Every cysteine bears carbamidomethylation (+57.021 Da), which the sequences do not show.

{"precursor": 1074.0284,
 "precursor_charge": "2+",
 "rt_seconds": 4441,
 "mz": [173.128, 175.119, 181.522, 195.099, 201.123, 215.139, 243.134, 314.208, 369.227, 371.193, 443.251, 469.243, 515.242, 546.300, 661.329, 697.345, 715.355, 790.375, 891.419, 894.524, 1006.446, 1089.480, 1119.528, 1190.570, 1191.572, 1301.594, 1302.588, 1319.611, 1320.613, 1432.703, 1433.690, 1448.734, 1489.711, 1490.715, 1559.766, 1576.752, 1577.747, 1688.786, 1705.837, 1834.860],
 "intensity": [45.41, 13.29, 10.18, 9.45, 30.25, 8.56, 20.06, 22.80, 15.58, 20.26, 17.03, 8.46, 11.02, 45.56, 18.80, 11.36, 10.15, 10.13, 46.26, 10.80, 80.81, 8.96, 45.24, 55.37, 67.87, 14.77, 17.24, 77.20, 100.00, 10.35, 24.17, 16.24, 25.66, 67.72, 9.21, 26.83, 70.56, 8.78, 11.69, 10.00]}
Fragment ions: 173.128 a2, 175.119 y1, 201.123 b2, 215.139 int. IE-CO, 243.134 int. IE, 314.208 b3, 371.193 int. IEQ, 443.251 b4, 546.300 y5, 661.329 y6, 697.345 b7-H2O, 715.355 b7, 790.375 y7, 891.419 y8, 1006.446 y9, 1119.528 y10, 1190.570 y11, 1191.572 y11 isotope, 1301.594 y12-H2O, 1302.588 y12-NH3, 1319.611 y12, 1320.613 y12 isotope, 1432.703 y13, 1489.711 y14, 1576.752 y15
Suggested sequence: SIIEQSGIEAIDTEDNGTVR (0.99)
Formula: C88H147N25O37; Theoretical neutral mass: 2146.0390 Da; Backbone bonds with an ion: 15 of 19; Order not fixed by the main ion series: S1-I2, N16-V19

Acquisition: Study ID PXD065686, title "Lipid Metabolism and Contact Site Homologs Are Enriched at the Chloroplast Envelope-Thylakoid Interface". Species: Lathyrus oleraceus. Sample details: material: chloroplast membrane fraction; extract: sucrose gradient membrane fraction, in-gel tryptic digest. The proteins were cleaved with trypsin. The spectra were recorded on Orbitrap Eclipse.